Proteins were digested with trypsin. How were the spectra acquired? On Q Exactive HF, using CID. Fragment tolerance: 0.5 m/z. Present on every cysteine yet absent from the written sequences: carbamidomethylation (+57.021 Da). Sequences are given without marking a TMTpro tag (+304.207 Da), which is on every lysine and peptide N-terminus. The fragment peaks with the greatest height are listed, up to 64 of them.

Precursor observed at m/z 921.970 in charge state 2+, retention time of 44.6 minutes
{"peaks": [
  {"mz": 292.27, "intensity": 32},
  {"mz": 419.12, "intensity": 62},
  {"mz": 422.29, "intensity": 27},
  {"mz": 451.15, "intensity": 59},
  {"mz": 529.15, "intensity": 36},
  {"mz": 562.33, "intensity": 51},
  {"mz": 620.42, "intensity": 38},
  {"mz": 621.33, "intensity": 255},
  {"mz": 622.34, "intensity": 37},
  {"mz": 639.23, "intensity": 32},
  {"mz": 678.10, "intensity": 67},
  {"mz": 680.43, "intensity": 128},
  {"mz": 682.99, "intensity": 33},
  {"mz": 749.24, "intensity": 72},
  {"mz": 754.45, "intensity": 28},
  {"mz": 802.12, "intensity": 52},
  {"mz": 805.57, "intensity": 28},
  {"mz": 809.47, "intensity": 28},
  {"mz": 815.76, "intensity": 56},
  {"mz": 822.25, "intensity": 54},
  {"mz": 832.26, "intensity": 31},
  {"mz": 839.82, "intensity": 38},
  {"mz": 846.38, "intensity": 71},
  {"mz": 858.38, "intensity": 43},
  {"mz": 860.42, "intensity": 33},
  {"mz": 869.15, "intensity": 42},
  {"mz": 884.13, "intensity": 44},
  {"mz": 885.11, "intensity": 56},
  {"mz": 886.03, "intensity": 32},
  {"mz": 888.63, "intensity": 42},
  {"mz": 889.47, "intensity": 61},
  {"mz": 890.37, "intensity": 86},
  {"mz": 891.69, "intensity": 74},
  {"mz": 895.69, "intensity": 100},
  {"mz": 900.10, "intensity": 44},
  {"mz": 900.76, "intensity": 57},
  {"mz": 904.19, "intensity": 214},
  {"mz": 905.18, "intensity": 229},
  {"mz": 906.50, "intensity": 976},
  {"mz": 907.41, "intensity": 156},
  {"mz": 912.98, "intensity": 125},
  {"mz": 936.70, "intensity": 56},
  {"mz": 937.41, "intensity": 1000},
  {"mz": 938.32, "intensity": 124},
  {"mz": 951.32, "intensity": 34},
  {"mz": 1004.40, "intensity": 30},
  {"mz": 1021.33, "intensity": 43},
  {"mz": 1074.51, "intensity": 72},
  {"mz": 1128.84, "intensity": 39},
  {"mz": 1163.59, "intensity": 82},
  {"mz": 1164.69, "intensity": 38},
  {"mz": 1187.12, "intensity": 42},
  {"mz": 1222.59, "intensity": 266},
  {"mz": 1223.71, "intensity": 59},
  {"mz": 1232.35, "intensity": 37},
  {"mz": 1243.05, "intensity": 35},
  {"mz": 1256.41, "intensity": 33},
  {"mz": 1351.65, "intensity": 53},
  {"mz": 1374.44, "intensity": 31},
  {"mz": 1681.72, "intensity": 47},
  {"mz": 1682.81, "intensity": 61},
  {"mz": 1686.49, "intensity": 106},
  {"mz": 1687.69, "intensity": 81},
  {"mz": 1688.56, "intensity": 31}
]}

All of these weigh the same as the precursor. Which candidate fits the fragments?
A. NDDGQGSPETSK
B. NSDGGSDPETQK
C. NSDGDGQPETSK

The answer is B. Looking at matched b and y ions, we get 4 for A, 12 for B and 6 for C.

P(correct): 0.99
Matched peaks: 680.43 y(3); 809.47 y(4); 906.50 y(5); 1222.59 y(9); 419.12 b(1); 621.33 b(3); 822.25 b(6); 937.41 b(7); 1163.59 b(9); 562.33 y(2)-17; 889.47 y(5)-17; 912.98 prec-18^2+; 622.34 b(3) 13C; 907.41 y(5) 13C; 938.32 b(7) 13C; 1164.69 b(9) 13C; 1223.71 y(9) 13C